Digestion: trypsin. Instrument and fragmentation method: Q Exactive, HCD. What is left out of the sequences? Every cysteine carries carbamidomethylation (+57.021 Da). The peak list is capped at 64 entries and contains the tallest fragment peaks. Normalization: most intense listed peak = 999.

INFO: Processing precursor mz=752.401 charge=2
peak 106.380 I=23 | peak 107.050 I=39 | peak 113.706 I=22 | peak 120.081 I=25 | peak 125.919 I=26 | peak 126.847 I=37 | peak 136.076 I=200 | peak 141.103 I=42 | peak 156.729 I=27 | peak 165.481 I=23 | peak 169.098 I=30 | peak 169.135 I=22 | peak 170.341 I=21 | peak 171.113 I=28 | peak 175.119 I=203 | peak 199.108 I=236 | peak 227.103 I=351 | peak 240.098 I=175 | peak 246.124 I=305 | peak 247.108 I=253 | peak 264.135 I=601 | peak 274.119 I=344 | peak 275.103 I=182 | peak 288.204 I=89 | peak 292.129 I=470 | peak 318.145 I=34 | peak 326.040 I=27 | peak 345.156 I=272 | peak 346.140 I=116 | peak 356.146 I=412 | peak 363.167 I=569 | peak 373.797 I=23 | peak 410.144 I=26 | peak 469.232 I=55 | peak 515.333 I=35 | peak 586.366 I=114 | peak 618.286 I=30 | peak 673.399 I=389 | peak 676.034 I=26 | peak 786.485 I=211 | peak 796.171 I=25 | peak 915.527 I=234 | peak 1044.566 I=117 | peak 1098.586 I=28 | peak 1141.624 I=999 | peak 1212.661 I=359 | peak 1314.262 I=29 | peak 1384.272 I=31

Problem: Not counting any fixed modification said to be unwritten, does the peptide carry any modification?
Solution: Modifications to report: none.

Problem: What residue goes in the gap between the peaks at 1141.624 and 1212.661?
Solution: Gap of 71.037 observed, consistent with residue mass 71.037 for alanine (A).

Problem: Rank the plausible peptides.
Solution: QYAPEEISAQVLR
Assignment confidence: secure, 99%

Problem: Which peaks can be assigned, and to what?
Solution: [(175.119, "y1"), (288.204, "y2"), (515.333, "y4"), (586.366, "y5"), (673.399, "y6"), (786.485, "y7"), (915.527, "y8"), (1044.566, "y9"), (1141.624, "y10"), (1212.661, "y11"), (292.129, "b2"), (363.167, "b3"), (274.119, "b2-H2O"), (275.103, "b2-NH3"), (345.156, "b3-H2O"), (346.140, "b3-NH3"), (264.135, "a2"), (141.103, "int. AP-CO"), (169.098, "int. AP"), (199.108, "int. PE-CO"), (227.103, "int. PE"), (356.146, "int. PEE"), (469.232, "int. PEEI"), (136.076, "Y immonium")]